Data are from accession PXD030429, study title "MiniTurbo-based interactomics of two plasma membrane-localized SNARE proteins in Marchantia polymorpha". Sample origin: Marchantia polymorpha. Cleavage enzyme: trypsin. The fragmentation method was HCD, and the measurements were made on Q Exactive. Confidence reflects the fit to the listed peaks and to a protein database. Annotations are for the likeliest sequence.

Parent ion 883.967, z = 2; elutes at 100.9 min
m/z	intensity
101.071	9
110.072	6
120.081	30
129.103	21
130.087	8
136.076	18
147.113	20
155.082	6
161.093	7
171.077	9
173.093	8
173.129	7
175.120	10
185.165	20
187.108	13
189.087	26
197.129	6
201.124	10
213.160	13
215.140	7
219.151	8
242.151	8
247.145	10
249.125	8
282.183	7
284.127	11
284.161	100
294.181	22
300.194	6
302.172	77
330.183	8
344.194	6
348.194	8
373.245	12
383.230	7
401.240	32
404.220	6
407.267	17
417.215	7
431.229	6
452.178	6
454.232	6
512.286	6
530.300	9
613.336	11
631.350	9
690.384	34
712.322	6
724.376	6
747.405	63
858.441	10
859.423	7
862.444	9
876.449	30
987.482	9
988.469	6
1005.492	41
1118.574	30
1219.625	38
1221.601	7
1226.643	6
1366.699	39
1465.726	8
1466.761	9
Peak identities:
147.113	y1 +K
294.181	y2 +F
407.267	y3 +L
690.384	y6 +PGE
747.405	y7 +G
876.449	y8 +E
1005.492	y9 +E
1118.574	y10 +L
1219.625	y11 +T
1366.699	y12 +F
189.087	b2 +TS
302.172	b3 +I
401.240	b4 +V
129.103	y1-H2O
130.087	y1-NH3
858.441	y8-H2O
859.423	y8-NH3
987.482	y9-H2O
988.469	y9-NH3
724.376	y13-H2O 2+
171.077	b2-H2O
284.161	b3-H2O
383.230	b4-H2O
530.300	b5-H2O
631.350	b6-H2O
161.093	a2
373.245	a4
155.082	internal-GP
173.129	internal-SI-CO
185.165	internal-IV-CO
197.129	internal-TL-H2O
201.124	internal-SI
213.160	internal-IV
215.140	internal-TL
219.151	internal-VF-CO
247.145	internal-VF
249.125	internal-FT
282.183	internal-SIV-H2O
284.127	internal-EGP
300.194	internal-SIV
330.183	internal-VFT-H2O
348.194	internal-VFT
120.081	F immonium
Likeliest peptide: TSIVFTLEEGPGELFK [secure, 99%]
Mods: none; Molecular formula: C82H127N17O26; Monoisotopic mass: 1765.9138 Da; Matched intensity: 83%; Bonds covered: 12 of 15; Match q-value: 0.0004; Precursor neutral mass: 1765.919 Da; Residues the ladder does not order: T1-S2, P11-E13